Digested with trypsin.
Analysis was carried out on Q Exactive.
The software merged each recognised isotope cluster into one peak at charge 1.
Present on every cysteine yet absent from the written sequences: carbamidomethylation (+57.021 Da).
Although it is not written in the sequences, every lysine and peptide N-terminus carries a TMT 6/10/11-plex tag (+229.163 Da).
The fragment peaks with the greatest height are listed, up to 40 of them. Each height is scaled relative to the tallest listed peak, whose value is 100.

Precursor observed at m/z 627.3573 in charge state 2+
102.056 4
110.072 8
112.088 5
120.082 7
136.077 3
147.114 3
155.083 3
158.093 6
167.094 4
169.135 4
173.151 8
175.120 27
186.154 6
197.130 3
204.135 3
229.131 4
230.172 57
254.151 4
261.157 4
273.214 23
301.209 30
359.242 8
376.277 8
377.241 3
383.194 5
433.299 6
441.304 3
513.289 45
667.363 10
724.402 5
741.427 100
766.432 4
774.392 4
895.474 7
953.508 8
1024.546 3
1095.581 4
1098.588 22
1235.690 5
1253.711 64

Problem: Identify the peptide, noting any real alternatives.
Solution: APDPGVELAR
Estimated confidence: firm

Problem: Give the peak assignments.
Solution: 102.056 = imm(E); 112.088 = imm(R-NH3); 155.083 = int PG; 158.093 = y1-NH3; 175.120 = y1; 229.131 = y2-NH3; 230.172 = tag ion; 254.151 = int PGV; 273.214 = a1; 301.209 = b1; 359.242 = y3; 383.194 = int PGVE; 513.289 = b3; 667.363 = b5; 724.402 = y7-NH3; 741.427 = y7; 766.432 = b6; 895.474 = b7; 953.508 = y9; 1253.711 = precursor

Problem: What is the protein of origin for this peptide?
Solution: Indole-3-glycerol phosphate synthase (trpC, Q0K6I0), residues 255 to 264.

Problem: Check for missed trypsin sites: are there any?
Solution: No missed sites.

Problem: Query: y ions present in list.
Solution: y1, y3, y7 and y9.

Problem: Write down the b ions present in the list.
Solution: b1, b3, b5, b6 and b7.